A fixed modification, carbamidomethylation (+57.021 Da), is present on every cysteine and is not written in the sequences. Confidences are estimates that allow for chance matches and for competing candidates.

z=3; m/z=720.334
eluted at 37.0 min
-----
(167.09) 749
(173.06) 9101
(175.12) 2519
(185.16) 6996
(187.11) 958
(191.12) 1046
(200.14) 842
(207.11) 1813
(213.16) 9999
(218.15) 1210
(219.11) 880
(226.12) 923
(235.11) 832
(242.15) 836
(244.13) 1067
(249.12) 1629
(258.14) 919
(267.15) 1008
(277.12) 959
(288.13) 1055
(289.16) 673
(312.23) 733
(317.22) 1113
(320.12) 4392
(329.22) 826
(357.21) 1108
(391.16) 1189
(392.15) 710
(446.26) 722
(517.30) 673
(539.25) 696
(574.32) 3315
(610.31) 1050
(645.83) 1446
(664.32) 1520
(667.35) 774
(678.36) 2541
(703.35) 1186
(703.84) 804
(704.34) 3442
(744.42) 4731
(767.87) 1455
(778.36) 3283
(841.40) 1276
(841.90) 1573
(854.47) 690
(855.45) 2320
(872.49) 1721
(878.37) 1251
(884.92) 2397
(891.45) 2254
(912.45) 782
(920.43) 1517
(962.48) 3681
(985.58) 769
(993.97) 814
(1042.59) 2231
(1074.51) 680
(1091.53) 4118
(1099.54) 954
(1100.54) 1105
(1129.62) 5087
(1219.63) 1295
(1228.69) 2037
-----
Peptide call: [Carbamyl]-EFASFEDAKEALNSCNKR
Est. probability: 0.99
Mods: carbamylation on the N-terminus; Theoretical neutral mass: 2157.9749 Da; Share of listed intensity explained: 39%; Protein match: Nucleolin (NCL, P19338); Order not shown by the fragments: S14-K17
Explained peaks:
-----
(167.09) 749 ?
(173.06) 9101 b1
(175.12) 2519 y1
(185.16) 6996 ?
(187.11) 958 ?
(191.12) 1046 ?
(200.14) 842 ?
(207.11) 1813 ?
(213.16) 9999 ?
(218.15) 1210 ?
(219.11) 880 ?
(226.12) 923 ?
(235.11) 832 ?
(242.15) 836 ?
(244.13) 1067 ?
(249.12) 1629 ?
(258.14) 919 ?
(267.15) 1008 ?
(277.12) 959 ?
(288.13) 1055 ?
(289.16) 673 ?
(312.23) 733 ?
(317.22) 1113 ?
(320.12) 4392 b2
(329.22) 826 ?
(357.21) 1108 ?
(391.16) 1189 b3
(392.15) 710 internal-FED
(446.26) 722 ?
(517.30) 673 ?
(539.25) 696 ?
(574.32) 3315 ?
(610.31) 1050 y10++
(645.83) 1446 y11++
(664.32) 1520 y5
(667.35) 774 ?
(678.36) 2541 ?
(703.35) 1186 y12++
(703.84) 804 ?
(704.34) 3442 ?
(744.42) 4731 ?
(767.87) 1455 y13++
(778.36) 3283 y6
(841.40) 1276 y14++
(841.90) 1573 y14++ isotope
(854.47) 690 ?
(855.45) 2320 ?
(872.49) 1721 ?
(878.37) 1251 ?
(884.92) 2397 y15++
(891.45) 2254 y7
(912.45) 782 ?
(920.43) 1517 y16++
(962.48) 3681 y8
(985.58) 769 ?
(993.97) 814 y17++
(1042.59) 2231 ?
(1074.51) 680 y9-NH3
(1091.53) 4118 y9
(1099.54) 954 ?
(1100.54) 1105 ?
(1129.62) 5087 ?
(1219.63) 1295 y10
(1228.69) 2037 ?
-----

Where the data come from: Species sampled: Homo sapiens. Method used for fragmentation: HCD.